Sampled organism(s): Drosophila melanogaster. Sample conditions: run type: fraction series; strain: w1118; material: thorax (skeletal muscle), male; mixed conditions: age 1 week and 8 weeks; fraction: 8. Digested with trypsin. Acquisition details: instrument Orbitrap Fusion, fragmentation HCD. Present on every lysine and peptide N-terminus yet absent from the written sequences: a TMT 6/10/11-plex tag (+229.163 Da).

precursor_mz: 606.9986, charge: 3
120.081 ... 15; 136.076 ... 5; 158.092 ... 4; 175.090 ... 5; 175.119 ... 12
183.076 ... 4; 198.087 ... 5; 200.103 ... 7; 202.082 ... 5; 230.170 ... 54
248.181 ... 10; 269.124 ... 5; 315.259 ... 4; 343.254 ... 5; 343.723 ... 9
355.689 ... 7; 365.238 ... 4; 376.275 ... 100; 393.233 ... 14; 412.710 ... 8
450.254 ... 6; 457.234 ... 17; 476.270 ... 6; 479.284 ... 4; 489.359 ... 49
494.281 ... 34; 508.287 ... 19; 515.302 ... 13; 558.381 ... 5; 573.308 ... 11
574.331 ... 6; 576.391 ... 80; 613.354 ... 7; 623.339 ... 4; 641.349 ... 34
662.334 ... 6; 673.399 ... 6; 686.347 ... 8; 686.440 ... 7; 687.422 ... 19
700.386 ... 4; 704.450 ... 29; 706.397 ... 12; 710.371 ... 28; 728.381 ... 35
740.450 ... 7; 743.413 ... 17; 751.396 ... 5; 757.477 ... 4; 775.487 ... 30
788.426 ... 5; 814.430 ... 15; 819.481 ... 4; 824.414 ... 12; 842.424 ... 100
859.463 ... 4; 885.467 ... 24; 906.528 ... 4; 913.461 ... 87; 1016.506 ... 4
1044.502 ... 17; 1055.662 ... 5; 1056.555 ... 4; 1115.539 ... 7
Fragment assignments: immonium F = 120.081 | immonium Y = 136.076 | internal AQ = 200.103 | internal SN = 202.082 | cleaved tag = 230.170 | y4-H2O 2+ = 343.723 | a1 = 365.238 | y1 = 376.275 | b1 = 393.233 | b2-H2O = 476.270 | y2 = 489.359 | b2 = 494.281 | y3-H2O = 558.381 | y3 = 576.391 | a3 = 613.354 | b3-H2O = 623.339 | b3 = 641.349 | y4-H2O = 686.440 | y4-NH3 = 687.422 | a4 = 700.386 | y4 = 704.450 | b4-H2O = 710.371 | b4 = 728.381 | y5-H2O = 757.477 | y5 = 775.487 | a5 = 814.430 | b5-H2O = 824.414 | b5 = 842.424 | a6 = 885.467 | y6 = 906.528 | b6 = 913.461 | a7 = 1016.506 | b7 = 1044.502 | b8 = 1115.539
Likeliest peptide: YTFSNAMAQSIK (99%)
Formula: C76[13C]8H133N17[15N]2O23S; Calculated mass: 1817.9752 Da; Error: -0.6 ppm; Bonds covered: 11 of 11; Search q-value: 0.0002; From protein: GM02445p (Dmel\CG11679, Q9VXQ8); Protein positions: 252-263; Organism: Drosophila melanogaster; Precursor neutral mass: 1817.974 Da; Order taken from the database: none